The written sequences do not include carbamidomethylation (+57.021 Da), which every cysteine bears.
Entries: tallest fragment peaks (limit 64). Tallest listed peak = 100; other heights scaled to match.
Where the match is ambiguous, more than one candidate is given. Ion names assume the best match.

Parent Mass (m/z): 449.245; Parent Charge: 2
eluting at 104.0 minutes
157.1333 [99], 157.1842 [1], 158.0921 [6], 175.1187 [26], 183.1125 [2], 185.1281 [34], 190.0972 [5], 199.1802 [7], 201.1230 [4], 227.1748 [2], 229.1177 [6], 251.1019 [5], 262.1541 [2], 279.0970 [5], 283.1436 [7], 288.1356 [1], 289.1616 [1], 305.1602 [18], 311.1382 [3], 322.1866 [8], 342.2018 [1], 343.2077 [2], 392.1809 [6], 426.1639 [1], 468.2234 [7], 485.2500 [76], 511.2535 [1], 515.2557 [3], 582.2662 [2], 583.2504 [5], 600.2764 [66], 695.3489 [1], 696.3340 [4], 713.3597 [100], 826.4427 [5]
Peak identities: 175.1187 y(1), 322.1866 y(2), 485.2500 y(3), 600.2764 y(4), 713.3597 y(5), 826.4427 y(6), 185.1281 b(2), 158.0921 y(1)-NH3, 305.1602 y(2)-NH3, 468.2234 y(3)-NH3, 582.2662 y(4)-H2O, 583.2504 y(4)-NH3, 695.3489 y(5)-H2O, 696.3340 y(5)-NH3, 157.1333 a(2), 199.1802 internal-LL-CO, 201.1230 internal-LD-CO, 227.1748 internal-LL, 229.1177 internal-LD, 251.1019 internal-DY-CO, 279.0970 internal-DY, 283.1436 internal-YF-CO, 311.1382 internal-YF, 342.2018 internal-LLD, 392.1809 internal-LDY, 426.1639 internal-DYF
Leading candidate: ALLDYFR, 99%
PTMs: none | Elemental formula: C43H64N10O11 | Matched intensity: 97% | Backbone bonds with an ion: 6 of 6 | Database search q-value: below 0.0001 | Neutral mass: 896.475 Da

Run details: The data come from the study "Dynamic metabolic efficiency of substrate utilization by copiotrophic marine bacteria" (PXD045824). Species listed for the study: Alteromonas macleodii and Ruegeria pomeroyi DSS-3. Sample details: strain: DSS-3; material: cells; medium: acetate. Enzymatic digestion was performed using trypsin. The mass spectrometer was Orbitrap Fusion.